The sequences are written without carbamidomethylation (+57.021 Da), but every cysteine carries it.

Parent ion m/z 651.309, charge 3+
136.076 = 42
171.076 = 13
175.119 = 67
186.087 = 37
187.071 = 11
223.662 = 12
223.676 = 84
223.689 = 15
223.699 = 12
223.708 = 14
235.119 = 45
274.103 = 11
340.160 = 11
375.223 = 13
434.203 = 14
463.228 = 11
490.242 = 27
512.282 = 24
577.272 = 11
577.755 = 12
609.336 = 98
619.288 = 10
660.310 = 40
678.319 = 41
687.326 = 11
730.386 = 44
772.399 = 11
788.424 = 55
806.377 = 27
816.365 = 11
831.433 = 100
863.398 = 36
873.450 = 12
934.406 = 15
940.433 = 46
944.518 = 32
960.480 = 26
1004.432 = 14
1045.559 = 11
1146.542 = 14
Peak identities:
375.223 y3+ +LDK
512.282 y4+ +H
609.336 y5+ +P
772.399 y6+ +Y
873.450 y7+ +T
960.480 y8+ +S
1146.542 y10+ +GE
490.242 b4+
577.272 b5+ +S
678.319 b6+ +T
806.377 b7+ +Q
863.398 b8+ +G
816.365 y15-NH3++
660.310 b6-H2O+
274.103 int(GES)
463.228 int(PHLD)
136.076 immonium Y
Rank 1: FRGESTQGESTYPHLDK, 99%
Mods: none | Calculated monoisotopic mass: 1950.9072 Da | Matched intensity: 40% | Bonds covered: 11 of 16 | Protein: Protein tolB (KK1_028774, A0A151S3V2) | Location: 314-330

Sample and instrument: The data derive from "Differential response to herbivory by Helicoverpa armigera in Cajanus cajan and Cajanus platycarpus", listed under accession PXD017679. The sample under study is from Cajanus cajan. Recorded for this sample: material: leaf. Digestion enzyme: trypsin. Run on Q Exactive HF.